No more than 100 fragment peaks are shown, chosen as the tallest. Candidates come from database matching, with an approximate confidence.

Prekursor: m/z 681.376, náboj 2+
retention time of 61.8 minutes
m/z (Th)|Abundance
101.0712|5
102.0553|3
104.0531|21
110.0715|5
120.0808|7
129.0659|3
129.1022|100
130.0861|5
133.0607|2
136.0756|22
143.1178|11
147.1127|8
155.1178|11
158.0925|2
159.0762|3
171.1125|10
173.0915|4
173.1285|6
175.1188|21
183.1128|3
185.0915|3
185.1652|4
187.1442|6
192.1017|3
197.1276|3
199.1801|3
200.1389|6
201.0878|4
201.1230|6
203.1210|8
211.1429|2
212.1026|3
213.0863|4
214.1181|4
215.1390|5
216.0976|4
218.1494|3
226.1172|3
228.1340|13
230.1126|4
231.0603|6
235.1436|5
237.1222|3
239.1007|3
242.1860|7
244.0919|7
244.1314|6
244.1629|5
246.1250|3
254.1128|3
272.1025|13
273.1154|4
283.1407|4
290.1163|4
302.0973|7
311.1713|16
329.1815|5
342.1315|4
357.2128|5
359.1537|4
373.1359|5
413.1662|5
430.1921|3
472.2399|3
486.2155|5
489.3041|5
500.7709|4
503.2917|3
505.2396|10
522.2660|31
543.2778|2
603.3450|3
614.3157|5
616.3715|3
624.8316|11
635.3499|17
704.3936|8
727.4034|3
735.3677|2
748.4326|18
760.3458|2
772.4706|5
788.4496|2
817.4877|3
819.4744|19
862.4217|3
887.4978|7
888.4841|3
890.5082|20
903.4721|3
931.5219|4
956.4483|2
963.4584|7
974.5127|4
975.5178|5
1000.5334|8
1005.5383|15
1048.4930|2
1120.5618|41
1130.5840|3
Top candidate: IKDDAALLPSYR
Confidence: very strong, 99%
Modified residues: none
Elemental formula: C61H100N16O19
Backbone bonds with an ion: 9 of 11
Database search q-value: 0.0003
Measured neutral mass: 1360.737 Da
Order not fixed by the main ion series: P9-Y11
Fragment ions: immonium Y 136.08 | y1-NH3 158.09 | y1 175.12 | b2 242.19 | int DDA 302.10 | b3 357.21 | int KDD 359.15 | int DDAA 373.14 | int KDDA 430.19 | b4 472.24 | y4-NH3 505.24 | y4 522.27 | b5 543.28 | b6 614.32 | y11 2+ 624.83 | y5 635.35 | b7 727.40 | y6 748.43 | y7 819.47 | y8 890.51 | y9 1005.54 | y10 1120.56

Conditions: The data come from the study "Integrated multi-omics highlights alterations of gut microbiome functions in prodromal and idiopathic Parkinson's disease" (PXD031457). Sample conditions: organism: human gut metagenome; material: feces. The digestion used trypsin. Tandem mass spectra were obtained on Q Exactive HF.